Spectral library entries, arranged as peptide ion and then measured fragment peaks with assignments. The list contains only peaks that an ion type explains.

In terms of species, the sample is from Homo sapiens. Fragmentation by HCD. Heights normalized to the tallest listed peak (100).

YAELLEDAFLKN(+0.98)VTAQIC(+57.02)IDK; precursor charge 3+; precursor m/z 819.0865
199.181/22 [int. LL-28]
207.113/79 [a2]
215.140/21 [int. EL-28]
227.175/20 [int. LL]
235.108/100 [b2]
243.133/19 [int. EL]
364.150/76 [b3]
535.253/15 [y4]
847.437/19 [y7]
933.470/23 [y16(2+)]
948.477/49 [y8]
990.010/27 [y17(2+)]
990.509/62 [y17(2+)+i]
1046.557/28 [y18(2+)]
1047.567/48 [y9]
1111.077/69 [y19(2+)]
1290.668/56 [y11]
1403.762/24 [y12]
Match confidence: very high, 99%

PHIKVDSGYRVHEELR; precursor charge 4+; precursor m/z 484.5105
102.055/11 [imm E]
110.072/100 [imm H]
112.087/10 [imm R-17]
136.076/41 [imm Y]
158.092/10 [y1-17]
175.119/51 [y1]
207.123/8 [a2]
223.156/39 [int. HI-28]
235.119/56 [b2]
251.150/22 [int. HI]
288.204/44 [y2]
417.247/11 [y3]
546.286/9 [y4]
579.806/10 [y9(2+)]
614.807/8 [y10-17(2+)]
623.321/43 [y10(2+)]
680.833/21 [y11(2+)]
683.347/12 [y5]
730.368/16 [y12(2+)]
730.869/18 [y12(2+)+i]
782.408/9 [y6]
794.417/22 [y13(2+)]
850.952/7 [y14(2+)]
Match confidence: very high, 99%

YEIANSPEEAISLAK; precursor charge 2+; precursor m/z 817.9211
129.102/7 [y1-18]
130.087/5 [y1-17]
136.076/38 [imm Y]
147.113/9 [y1]
157.133/6 [int. IA-28]
185.129/7 [int. IA]
186.087/4 [int. AN]
215.139/4 [int. EI-28]
218.150/11 [y2]
227.103/4 [int. PE]
243.134/5 [int. EI]
265.119/46 [a2]
293.113/100 [b2]
299.172/5 [int. IAN]
331.235/5 [y3]
356.146/11 [int. PEE]
406.198/16 [b3]
418.266/25 [y4]
427.182/18 [int. PEEA]
477.235/6 [b4]
479.267/6 [y9(2+)]
531.349/7 [y5]
540.266/6 [int. PEEAI]
602.388/9 [y6]
627.301/8 [int. PEEAIS]
731.430/8 [y7]
860.472/4 [y8]
957.526/39 [y9]
1044.559/13 [y10]
1141.568/4 [y11-17]
1158.602/10 [y11]
1212.617/4 [y12-17]
1229.637/17 [y12]
1342.726/4 [y13]
Match confidence: very high, 99%

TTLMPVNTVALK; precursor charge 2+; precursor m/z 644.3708
104.053/4 [imm M]
129.102/10 [y1-18]
130.086/15 [y1-17]
147.113/12 [y1]
169.133/11 [int. PV-28]
175.107/16 [a2]
185.092/29 [b2-18]
197.128/5 [int. PV]
203.103/25 [b2]
215.138/5 [int. TL]
298.176/84 [b3-18]
311.171/7 [int. PVN]
316.185/32 [b3]
331.233/6 [y3]
412.220/7 [int. PVNT]
421.260/26 [y8(2+)]
430.301/4 [y4]
511.290/8 [int. PVNTV]
582.323/12 [int. PVNTVA]
744.462/4 [y7]
841.513/100 [y8]
972.556/22 [y9]
1085.638/10 [y10]
Match confidence: very high, 99%

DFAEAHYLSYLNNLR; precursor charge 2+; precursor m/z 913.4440
175.119/16 [y1]
201.087/9 [int. AE]
209.103/8 [int. AH]
235.108/20 [a2]
263.102/27 [b2]
272.124/8 [int. AEA]
301.129/12 [int. HY]
334.139/20 [b3]
463.181/15 [b4]
534.218/11 [b5]
643.284/27 [a6]
646.841/35 [y10(2+)]
671.278/32 [b6]
682.361/12 [y11(2+)]
746.874/7 [y12(2+)]
782.395/9 [y13(2+)]
792.438/16 [y6]
806.345/12 [a7]
834.342/28 [b7]
855.929/8 [y14(2+)]
856.434/13 [y14(2+)+i]
879.468/55 [y7]
904.931/16 [parent-17(2+)]
947.417/8 [b8]
992.554/75 [y8]
1034.466/9 [b9]
1155.616/100 [y9]
1292.675/54 [y10]
1363.704/24 [y11]
1492.738/7 [y12]
Match confidence: very high, 99%